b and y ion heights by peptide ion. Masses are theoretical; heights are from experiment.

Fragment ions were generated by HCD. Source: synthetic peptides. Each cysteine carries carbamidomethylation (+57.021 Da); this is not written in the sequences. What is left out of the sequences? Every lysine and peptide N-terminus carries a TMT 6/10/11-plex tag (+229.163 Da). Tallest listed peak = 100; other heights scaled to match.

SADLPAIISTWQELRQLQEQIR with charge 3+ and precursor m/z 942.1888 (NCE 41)
175.119  34 y1
288.203  4 y2
317.202  15 b1
388.239  8 b2
416.262  14 y3
503.266  100 b3
545.304  5 y4
592.349  9 y9 2+
616.350  41 b4
673.363  6 y5
713.403  6 b5
720.900  2 y11 2+
784.440  43 b6
786.447  6 y6
813.939  3 y12 2+
897.524  22 b7
907.979  3 y14 2+
914.505  10 y7
964.521  3 y15 2+
1010.608  5 b8
1021.063  3 y16 2+
1105.108  13 y18 2+
1161.650  19 y19 2+
1183.691  2 y9
1205.152  2 b19 2+
1219.164  2 y20 2+
1254.682  2 y21 2+

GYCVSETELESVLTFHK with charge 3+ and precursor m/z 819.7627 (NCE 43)
257.171  39 y2 2+
287.192  7 b1
376.276  100 y1
381.229  6 y4 2+
437.771  5 y5 2+
450.255  16 b2
513.335  70 y2
610.286  53 b3
660.403  33 y3
709.354  71 b4
761.451  30 y4
796.386  28 b5
874.535  19 y5
925.429  50 b6
1026.476  22 b7
1155.519  47 b8
1268.603  5 b9

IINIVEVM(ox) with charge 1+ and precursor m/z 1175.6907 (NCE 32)
166.053  2 y1
265.122  3 y2
343.254  28 b1
456.338  26 b2
570.381  66 b3
683.465  74 b4
782.534  67 b5
911.576  100 b6
1010.645  46 b7

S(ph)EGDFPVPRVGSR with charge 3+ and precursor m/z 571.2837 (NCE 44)
175.119  49 y1
262.151  3 y2
319.172  11 y3
336.201  35 y6 2+
385.735  2 y7 2+
397.169  5 b1
418.241  18 y4
434.262  31 y8 2+
507.796  100 y9 2+
526.211  2 b2
583.233  3 b3
593.820  7 y11 2+
658.341  1 y12 2+
671.395  9 y6
698.260  20 b4
770.463  1 y7
845.328  7 b5
867.516  3 y8

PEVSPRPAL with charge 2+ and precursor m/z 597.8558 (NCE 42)
132.102  3 y1
203.139  12 y2
300.192  81 y3
448.264  51 b6 2+
456.266  90 b2
496.790  5 b7 2+
532.309  7 b8 2+
553.346  29 y5
555.334  69 b3
640.378  15 y6
642.366  100 b4
739.446  42 y7
868.489  10 y8
895.520  2 b6

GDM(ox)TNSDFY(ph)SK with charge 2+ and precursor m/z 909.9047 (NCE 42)
287.192  20 b1
376.276  43 y1
402.219  100 b2
463.308  40 y2
549.254  3 b3
650.302  1 b4
706.337  13 y3
764.345  1 b5
851.377  1 b6
853.406  27 y4
966.404  3 b7
968.433  6 y5
1055.465  5 y6
1169.508  10 y7
1270.555  3 y8

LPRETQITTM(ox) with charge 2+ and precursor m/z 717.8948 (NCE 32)
166.053  47 y1
267.101  40 y2
343.254  55 b1
368.149  12 y3
413.753  7 b5 2+
477.782  41 b6 2+
481.233  2 y4
534.324  47 b7 2+
584.848  100 b8 2+
596.408  5 b3
635.372  90 b9 2+
725.451  6 b4
826.498  5 b5
954.557  25 b6
1067.641  32 b7
1092.535  35 y9
1168.689  26 b8
1269.736  8 b9